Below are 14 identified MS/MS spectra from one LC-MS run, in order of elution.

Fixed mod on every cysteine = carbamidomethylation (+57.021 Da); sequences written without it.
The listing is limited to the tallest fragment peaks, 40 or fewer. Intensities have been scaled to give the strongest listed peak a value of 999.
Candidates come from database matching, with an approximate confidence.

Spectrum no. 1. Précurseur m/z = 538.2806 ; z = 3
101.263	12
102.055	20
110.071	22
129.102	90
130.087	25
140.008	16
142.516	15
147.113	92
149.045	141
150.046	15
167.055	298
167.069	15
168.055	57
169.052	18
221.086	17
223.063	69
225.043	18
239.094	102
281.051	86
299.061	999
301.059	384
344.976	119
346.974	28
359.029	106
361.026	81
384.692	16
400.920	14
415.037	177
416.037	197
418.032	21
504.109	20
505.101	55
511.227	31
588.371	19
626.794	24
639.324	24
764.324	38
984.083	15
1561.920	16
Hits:
1. [Gln->pyro-Glu]-QRNEKEQELNTLK	strong
Cleavages seen: 6 of 12 | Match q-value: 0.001 | Taxon: Mus musculus | Neutral mass: 1611.820 Da
Interpreted peaks:
101.263	12 unassigned
102.055	20 imm(E)
110.071	22 unassigned
129.102	90 y1-H2O+
130.087	25 y1-NH3+
140.008	16 unassigned
142.516	15 unassigned
147.113	92 y1+
149.045	141 unassigned
150.046	15 unassigned
167.055	298 unassigned
167.069	15 unassigned
168.055	57 unassigned
169.052	18 unassigned
221.086	17 unassigned
223.063	69 unassigned
225.043	18 unassigned
239.094	102 unassigned
281.051	86 unassigned
299.061	999 unassigned
301.059	384 unassigned
344.976	119 unassigned
346.974	28 unassigned
359.029	106 unassigned
361.026	81 unassigned
384.692	16 b6++
400.920	14 unassigned
415.037	177 unassigned
416.037	197 unassigned
418.032	21 unassigned
504.109	20 unassigned
505.101	55 unassigned
511.227	31 b4+
588.371	19 y5+
626.794	24 b10++
639.324	24 b5+
764.324	38 unassigned
984.083	15 unassigned
1561.920	16 unassigned

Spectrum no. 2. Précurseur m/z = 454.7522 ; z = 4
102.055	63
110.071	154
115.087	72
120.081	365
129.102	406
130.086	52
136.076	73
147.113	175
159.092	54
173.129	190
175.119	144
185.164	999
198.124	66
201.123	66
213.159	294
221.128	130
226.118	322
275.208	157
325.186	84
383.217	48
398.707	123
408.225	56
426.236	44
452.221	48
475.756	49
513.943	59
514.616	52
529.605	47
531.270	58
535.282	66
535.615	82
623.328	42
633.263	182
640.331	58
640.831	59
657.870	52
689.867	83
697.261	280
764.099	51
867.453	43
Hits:
1. VIPQVTVEM[Oxidation]KAEAEKK	strong
Cleavages seen: 6 of 15 | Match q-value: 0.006 | Taxon: Mus musculus | Neutral mass: 1814.980 Da
Interpreted peaks:
102.055	63 imm(E)
110.071	154 unassigned
115.087	72 unassigned
120.081	365 unassigned
129.102	406 y1-H2O+
130.086	52 y1-NH3+
136.076	73 unassigned
147.113	175 y1+
159.092	54 unassigned
173.129	190 unassigned
175.119	144 unassigned
185.164	999 a2+
198.124	66 unassigned
201.123	66 unassigned
213.159	294 b2+
221.128	130 unassigned
226.118	322 unassigned
275.208	157 y2+
325.186	84 internal PQV
383.217	48 unassigned
398.707	123 unassigned
408.225	56 unassigned
426.236	44 internal PQVT
452.221	48 unassigned
475.756	49 y8++
513.943	59 unassigned
514.616	52 unassigned
529.605	47 unassigned
531.270	58 y9-H2O++
535.282	66 y14+++
535.615	82 y14+++ M+1
623.328	42 unassigned
633.263	182 unassigned
640.331	58 y11++
640.831	59 y11++ M+1
657.870	52 y12-CH4SO++
689.867	83 y12++
697.261	280 unassigned
764.099	51 unassigned
867.453	43 unassigned

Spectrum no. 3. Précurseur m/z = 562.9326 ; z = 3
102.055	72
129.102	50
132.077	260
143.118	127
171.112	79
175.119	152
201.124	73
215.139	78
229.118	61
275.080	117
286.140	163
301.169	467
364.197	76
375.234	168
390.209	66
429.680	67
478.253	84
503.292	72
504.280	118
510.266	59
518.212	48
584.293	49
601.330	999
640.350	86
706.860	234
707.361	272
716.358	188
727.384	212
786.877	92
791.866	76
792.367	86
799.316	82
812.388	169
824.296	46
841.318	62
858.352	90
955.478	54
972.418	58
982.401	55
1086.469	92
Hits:
1. NCSRPNELDPESLR	very strong
Cleavages seen: 9 of 13 | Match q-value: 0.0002 | Taxon: Mus musculus | Neutral mass: 1685.776 Da
Interpreted peaks:
102.055	72 imm(E)
129.102	50 unassigned
132.077	260 unassigned
143.118	127 unassigned
171.112	79 unassigned
175.119	152 y1+
201.124	73 internal SL
215.139	78 unassigned
229.118	61 internal LD
275.080	117 b2+
286.140	163 unassigned
301.169	467 y5++
364.197	76 unassigned
375.234	168 y3+
390.209	66 unassigned
429.680	67 b7++
478.253	84 unassigned
503.292	72 unassigned
504.280	118 y4+
510.266	59 unassigned
518.212	48 b4+
584.293	49 unassigned
601.330	999 y5+
640.350	86 unassigned
706.860	234 y12++
707.361	272 y12++ M+1
716.358	188 y6+
727.384	212 unassigned
786.877	92 y13++
791.866	76 unassigned
792.367	86 unassigned
799.316	82 unassigned
812.388	169 unassigned
824.296	46 unassigned
841.318	62 b7-NH3+
858.352	90 b7+
955.478	54 unassigned
972.418	58 unassigned
982.401	55 unassigned
1086.469	92 b9+

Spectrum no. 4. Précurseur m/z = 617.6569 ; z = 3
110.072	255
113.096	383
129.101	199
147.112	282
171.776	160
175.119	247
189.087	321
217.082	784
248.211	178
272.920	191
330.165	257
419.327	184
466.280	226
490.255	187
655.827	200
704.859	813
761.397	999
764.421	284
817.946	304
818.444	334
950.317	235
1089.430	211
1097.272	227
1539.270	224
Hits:
1. SELLVVTQERDDYKR	strong
Cleavages seen: 5 of 14 | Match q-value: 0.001 | Taxon: Mus musculus | Neutral mass: 1849.949 Da
Interpreted peaks:
110.072	255 unassigned
113.096	383 unassigned
129.101	199 unassigned
147.112	282 unassigned
171.776	160 unassigned
175.119	247 y1+
189.087	321 a2+
217.082	784 b2+
248.211	178 unassigned
272.920	191 unassigned
330.165	257 b3+
419.327	184 unassigned
466.280	226 y3+
490.255	187 unassigned
655.827	200 unassigned
704.859	813 y11++
761.397	999 y12++
764.421	284 unassigned
817.946	304 y13++
818.444	334 y13++ M+1
950.317	235 unassigned
1089.430	211 unassigned
1097.272	227 unassigned
1539.270	224 unassigned

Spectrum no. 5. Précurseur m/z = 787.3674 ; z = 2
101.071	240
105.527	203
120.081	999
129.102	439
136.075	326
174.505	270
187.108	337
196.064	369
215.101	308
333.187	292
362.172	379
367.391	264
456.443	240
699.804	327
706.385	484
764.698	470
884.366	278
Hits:
1. DVFASNSM[Oxidation]PYIGTR	strong
Cleavages seen: 4 of 13 | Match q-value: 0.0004 | Taxon: Mus musculus | Neutral mass: 1572.720 Da
Interpreted peaks:
101.071	240 unassigned
105.527	203 unassigned
120.081	999 imm(F)
129.102	439 unassigned
136.075	326 imm(Y)
174.505	270 unassigned
187.108	337 a2+
196.064	369 unassigned
215.101	308 b2+
333.187	292 y3+
362.172	379 b3+
367.391	264 unassigned
456.443	240 unassigned
699.804	327 unassigned
706.385	484 y6+
764.698	470 unassigned
884.366	278 unassigned

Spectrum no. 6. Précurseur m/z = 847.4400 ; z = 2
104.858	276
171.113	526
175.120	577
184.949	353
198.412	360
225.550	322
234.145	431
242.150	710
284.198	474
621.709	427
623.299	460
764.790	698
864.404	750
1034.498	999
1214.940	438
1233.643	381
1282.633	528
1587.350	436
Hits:
1. VALQFTGLGGQTESASK	strong
Cleavages seen: 6 of 16 | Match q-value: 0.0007 | Taxon: Mus musculus | Neutral mass: 1692.865 Da
Interpreted peaks:
104.858	276 unassigned
171.113	526 b2+
175.120	577 unassigned
184.949	353 unassigned
198.412	360 unassigned
225.550	322 unassigned
234.145	431 y2+
242.150	710 internal LQ
284.198	474 b3+
621.709	427 unassigned
623.299	460 unassigned
764.790	698 unassigned
864.404	750 y9+
1034.498	999 y11+
1214.940	438 unassigned
1233.643	381 unassigned
1282.633	528 y13+
1587.350	436 unassigned

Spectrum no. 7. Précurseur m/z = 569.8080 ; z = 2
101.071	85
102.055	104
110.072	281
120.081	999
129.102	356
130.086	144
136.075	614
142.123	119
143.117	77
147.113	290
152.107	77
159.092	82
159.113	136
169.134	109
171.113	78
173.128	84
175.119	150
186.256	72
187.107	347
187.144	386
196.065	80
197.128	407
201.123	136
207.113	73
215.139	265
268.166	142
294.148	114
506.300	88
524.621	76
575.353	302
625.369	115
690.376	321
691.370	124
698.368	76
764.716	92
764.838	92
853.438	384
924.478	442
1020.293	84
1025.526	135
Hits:
1. LTAYDLISSR	very strong
Cleavages seen: 6 of 9 | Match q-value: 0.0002 | Taxon: Mus musculus | Neutral mass: 1137.601 Da
Interpreted peaks:
101.071	85 unassigned
102.055	104 unassigned
110.072	281 unassigned
120.081	999 unassigned
129.102	356 unassigned
130.086	144 unassigned
136.075	614 imm(Y)
142.123	119 unassigned
143.117	77 unassigned
147.113	290 unassigned
152.107	77 unassigned
159.092	82 unassigned
159.113	136 unassigned
169.134	109 unassigned
171.113	78 unassigned
173.128	84 internal IS-CO
175.119	150 y1+
186.256	72 unassigned
187.107	347 unassigned
187.144	386 a2+
196.065	80 unassigned
197.128	407 b2-H2O+
201.123	136 internal IS
207.113	73 unassigned
215.139	265 b2+
268.166	142 b3-H2O+
294.148	114 unassigned
506.300	88 unassigned
524.621	76 unassigned
575.353	302 y5+
625.369	115 unassigned
690.376	321 y6+
691.370	124 unassigned
698.368	76 unassigned
764.716	92 unassigned
764.838	92 unassigned
853.438	384 y7+
924.478	442 y8+
1020.293	84 unassigned
1025.526	135 y9+

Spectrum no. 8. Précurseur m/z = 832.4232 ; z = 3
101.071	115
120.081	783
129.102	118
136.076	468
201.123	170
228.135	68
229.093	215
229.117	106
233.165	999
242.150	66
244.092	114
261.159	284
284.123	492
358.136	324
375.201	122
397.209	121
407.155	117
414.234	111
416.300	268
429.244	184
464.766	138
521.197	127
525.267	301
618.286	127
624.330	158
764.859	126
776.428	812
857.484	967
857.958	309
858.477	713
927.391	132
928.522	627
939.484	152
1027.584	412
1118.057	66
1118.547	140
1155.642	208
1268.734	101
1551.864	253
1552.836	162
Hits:
1. FINNEYYPADLQVAPTQDLRK	very strong
Cleavages seen: 11 of 20 | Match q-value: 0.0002 | Taxon: Mus musculus | Neutral mass: 2494.248 Da
Interpreted peaks:
101.071	115 imm(Q)
120.081	783 imm(F)
129.102	118 y1-H2O+
136.076	468 imm(Y)
201.123	170 internal DL-CO
228.135	68 internal IN
229.093	215 internal NN
229.117	106 internal DL
233.165	999 a2+
242.150	66 internal LQ
244.092	114 internal NE
261.159	284 b2+
284.123	492 internal PAD
358.136	324 internal NNE
375.201	122 b3+
397.209	121 internal PADL
407.155	117 internal NEY
414.234	111 unassigned
416.300	268 y3+
429.244	184 y7++
464.766	138 y8++
521.197	127 internal NNEY
525.267	301 internal PADLQ
618.286	127 b5+
624.330	158 unassigned
764.859	126 unassigned
776.428	812 y14++
857.484	967 y7+
857.958	309 y15++
858.477	713 unassigned
927.391	132 b7-NH3+
928.522	627 y8+
939.484	152 y16++
1027.584	412 y9+
1118.057	66 y19++
1118.547	140 unassigned
1155.642	208 y10+
1268.734	101 y11+
1551.864	253 y14+
1552.836	162 unassigned

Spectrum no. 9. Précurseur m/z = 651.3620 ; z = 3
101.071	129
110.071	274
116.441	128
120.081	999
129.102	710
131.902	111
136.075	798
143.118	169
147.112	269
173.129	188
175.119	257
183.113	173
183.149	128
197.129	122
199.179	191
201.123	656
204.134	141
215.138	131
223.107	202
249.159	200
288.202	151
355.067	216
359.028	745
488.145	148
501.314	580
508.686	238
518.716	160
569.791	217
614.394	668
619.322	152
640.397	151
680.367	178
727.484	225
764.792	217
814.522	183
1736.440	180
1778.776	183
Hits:
1. RLSPPECLNASLLGGVLR	strong
Cleavages seen: 7 of 17 | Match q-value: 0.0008 | Neutral mass: 1951.064 Da
Interpreted peaks:
101.071	129 unassigned
110.071	274 unassigned
116.441	128 unassigned
120.081	999 unassigned
129.102	710 unassigned
131.902	111 unassigned
136.075	798 unassigned
143.118	169 unassigned
147.112	269 unassigned
173.129	188 unassigned
175.119	257 y1+
183.113	173 unassigned
183.149	128 unassigned
197.129	122 unassigned
199.179	191 unassigned
201.123	656 unassigned
204.134	141 unassigned
215.138	131 unassigned
223.107	202 unassigned
249.159	200 unassigned
288.202	151 y2+
355.067	216 unassigned
359.028	745 unassigned
488.145	148 unassigned
501.314	580 y5+
508.686	238 unassigned
518.716	160 unassigned
569.791	217 b10++
614.394	668 y6+
619.322	152 unassigned
640.397	151 unassigned
680.367	178 b6+
727.484	225 y7+
764.792	217 unassigned
814.522	183 y8+
1736.440	180 unassigned
1778.776	183 unassigned

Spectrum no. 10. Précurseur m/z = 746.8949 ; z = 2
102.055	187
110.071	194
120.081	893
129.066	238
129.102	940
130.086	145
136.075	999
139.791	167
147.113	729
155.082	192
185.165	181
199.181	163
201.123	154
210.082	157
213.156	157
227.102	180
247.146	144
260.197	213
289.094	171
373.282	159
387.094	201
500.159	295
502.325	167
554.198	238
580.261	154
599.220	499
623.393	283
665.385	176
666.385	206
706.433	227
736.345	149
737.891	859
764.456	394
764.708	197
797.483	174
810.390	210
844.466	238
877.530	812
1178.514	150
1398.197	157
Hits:
1. QCNNVLVYELLK	very strong
Cleavages seen: 8 of 11 | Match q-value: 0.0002 | Taxon: Mus musculus | Neutral mass: 1491.775 Da
Interpreted peaks:
102.055	187 imm(E)
110.071	194 unassigned
120.081	893 unassigned
129.066	238 unassigned
129.102	940 y1-H2O+
130.086	145 y1-NH3+
136.075	999 imm(Y)
139.791	167 unassigned
147.113	729 y1+
155.082	192 unassigned
185.165	181 unassigned
199.181	163 unassigned
201.123	154 unassigned
210.082	157 unassigned
213.156	157 unassigned
227.102	180 unassigned
247.146	144 unassigned
260.197	213 y2+
289.094	171 b2+
373.282	159 y3+
387.094	201 unassigned
500.159	295 b4-NH3+
502.325	167 y4+
554.198	238 unassigned
580.261	154 unassigned
599.220	499 b5-NH3+
623.393	283 unassigned
665.385	176 y5+
666.385	206 unassigned
706.433	227 unassigned
736.345	149 unassigned
737.891	859 parent-H2O++
764.456	394 y6+
764.708	197 unassigned
797.483	174 unassigned
810.390	210 b7-H2O+
844.466	238 unassigned
877.530	812 y7+
1178.514	150 unassigned
1398.197	157 unassigned

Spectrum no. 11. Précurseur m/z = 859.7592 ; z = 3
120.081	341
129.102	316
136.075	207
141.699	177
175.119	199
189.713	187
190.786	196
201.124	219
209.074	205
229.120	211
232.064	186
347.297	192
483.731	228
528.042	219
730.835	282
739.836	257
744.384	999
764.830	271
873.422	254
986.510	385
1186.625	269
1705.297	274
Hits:
1. MPAKPEDEPPDLASLIEPITEER	strong
Cleavages seen: 6 of 22 | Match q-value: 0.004 | Taxon: Mus musculus | Neutral mass: 2576.256 Da
Interpreted peaks:
120.081	341 unassigned
129.102	316 unassigned
136.075	207 unassigned
141.699	177 unassigned
175.119	199 y1+
189.713	187 unassigned
190.786	196 unassigned
201.124	219 internal SL
209.074	205 unassigned
229.120	211 unassigned
232.064	186 unassigned
347.297	192 unassigned
483.731	228 unassigned
528.042	219 unassigned
730.835	282 b14-H2O++
739.836	257 b14++
744.384	999 y6+
764.830	271 unassigned
873.422	254 y7+
986.510	385 y8+
1186.625	269 y10+
1705.297	274 unassigned

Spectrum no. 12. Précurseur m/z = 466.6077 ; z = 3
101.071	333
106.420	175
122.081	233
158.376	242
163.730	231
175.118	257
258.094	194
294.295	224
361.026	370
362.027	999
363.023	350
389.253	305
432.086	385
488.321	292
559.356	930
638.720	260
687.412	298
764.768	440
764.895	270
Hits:
1. AQGLDLLQAVLTR	strong
Cleavages seen: 5 of 12 | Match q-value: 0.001 | Taxon: Mus musculus | Neutral mass: 1396.801 Da
Interpreted peaks:
101.071	333 imm(Q)
106.420	175 unassigned
122.081	233 unassigned
158.376	242 unassigned
163.730	231 unassigned
175.118	257 y1+
258.094	194 unassigned
294.295	224 unassigned
361.026	370 unassigned
362.027	999 unassigned
363.023	350 unassigned
389.253	305 y3+
432.086	385 unassigned
488.321	292 y4+
559.356	930 y5+
638.720	260 unassigned
687.412	298 y6+
764.768	440 unassigned
764.895	270 unassigned

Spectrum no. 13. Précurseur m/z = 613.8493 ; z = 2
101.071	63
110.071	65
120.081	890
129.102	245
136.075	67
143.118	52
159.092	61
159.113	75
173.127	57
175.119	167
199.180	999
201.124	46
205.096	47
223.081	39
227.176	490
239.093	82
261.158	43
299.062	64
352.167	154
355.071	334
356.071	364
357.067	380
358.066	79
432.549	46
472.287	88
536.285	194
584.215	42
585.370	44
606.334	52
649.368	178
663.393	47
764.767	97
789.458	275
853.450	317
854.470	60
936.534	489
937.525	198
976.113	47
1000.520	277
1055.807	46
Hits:
1. LLFGFLTLM[Oxidation]R	very strong
Cleavages seen: 5 of 9 | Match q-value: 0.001 | Taxon: Mus musculus | Neutral mass: 1225.684 Da
Interpreted peaks:
101.071	63 unassigned
110.071	65 unassigned
120.081	890 imm(F)
129.102	245 unassigned
136.075	67 unassigned
143.118	52 unassigned
159.092	61 unassigned
159.113	75 unassigned
173.127	57 unassigned
175.119	167 y1+
199.180	999 a2+
201.124	46 unassigned
205.096	47 internal FG
223.081	39 unassigned
227.176	490 b2+
239.093	82 unassigned
261.158	43 internal LF
299.062	64 unassigned
352.167	154 internal FGF
355.071	334 unassigned
356.071	364 unassigned
357.067	380 unassigned
358.066	79 unassigned
432.549	46 unassigned
472.287	88 y4-CH4SO+
536.285	194 y4+
584.215	42 unassigned
585.370	44 y5-CH4SO+
606.334	52 unassigned
649.368	178 y5+
663.393	47 unassigned
764.767	97 unassigned
789.458	275 y7-CH4SO+
853.450	317 y7+
854.470	60 unassigned
936.534	489 unassigned
937.525	198 unassigned
976.113	47 unassigned
1000.520	277 y8+
1055.807	46 unassigned

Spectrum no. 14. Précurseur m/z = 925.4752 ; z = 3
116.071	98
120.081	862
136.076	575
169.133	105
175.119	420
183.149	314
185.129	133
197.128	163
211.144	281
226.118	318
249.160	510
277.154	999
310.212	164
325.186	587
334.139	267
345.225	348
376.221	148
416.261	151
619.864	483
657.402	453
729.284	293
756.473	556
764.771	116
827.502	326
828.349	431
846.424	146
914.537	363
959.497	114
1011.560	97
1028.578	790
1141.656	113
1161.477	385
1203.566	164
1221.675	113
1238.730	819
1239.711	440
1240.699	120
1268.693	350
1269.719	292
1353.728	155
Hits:
1. IYVPQVCEDVFADPLNSAVQLAGLR	very strong
Cleavages seen: 14 of 24 | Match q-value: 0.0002 | Taxon: Mus musculus | Neutral mass: 2773.404 Da
Interpreted peaks:
116.071	98 unassigned
120.081	862 imm(F)
136.076	575 imm(Y)
169.133	105 internal VP-CO
175.119	420 y1+
183.149	314 internal PL-CO
185.129	133 internal LA
197.128	163 internal VP
211.144	281 internal PL
226.118	318 internal PQ
249.160	510 a2+
277.154	999 b2+
310.212	164 unassigned
325.186	587 internal VPQ
334.139	267 internal FAD
345.225	348 y3+
376.221	148 b3+
416.261	151 y4+
619.864	483 y12++
657.402	453 y6+
729.284	293 internal PQVCED
756.473	556 y7+
764.771	116 unassigned
827.502	326 y8+
828.349	431 unassigned
846.424	146 unassigned
914.537	363 y9+
959.497	114 unassigned
1011.560	97 y10-NH3+
1028.578	790 y10+
1141.656	113 y11+
1161.477	385 unassigned
1203.566	164 b10+
1221.675	113 y12-NH3+
1238.730	819 y12+
1239.711	440 unassigned
1240.699	120 unassigned
1268.693	350 unassigned
1269.719	292 unassigned
1353.728	155 y13+

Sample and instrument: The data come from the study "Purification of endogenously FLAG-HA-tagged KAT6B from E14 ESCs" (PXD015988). The sample is from Mus musculus. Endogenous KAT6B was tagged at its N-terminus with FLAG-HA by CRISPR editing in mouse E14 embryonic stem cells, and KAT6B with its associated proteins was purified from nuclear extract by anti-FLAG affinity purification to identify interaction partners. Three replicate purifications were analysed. Nuclear extract, anti-FLAG bead pull-down, 3xFLAG peptide elution, SDS-PAGE, in-gel trypsin digestion, StageTip cleanup; nanoLC on 50 cm EASY-Spray column, Orbitrap Fusion Lumos DDA with HCD and ion trap MS2. Sample conditions: strain: E14 embryonic stem cells; material: nuclear extract; genotype: endogenous N-terminal FLAG-HA-tagged Kat6b; treatment: FLAG affinity purification, bait KAT6B; extract: anti-FLAG pull-down eluate, in-gel trypsin digest. The protease here was trypsin. Setup: Orbitrap Fusion Lumos, HCD.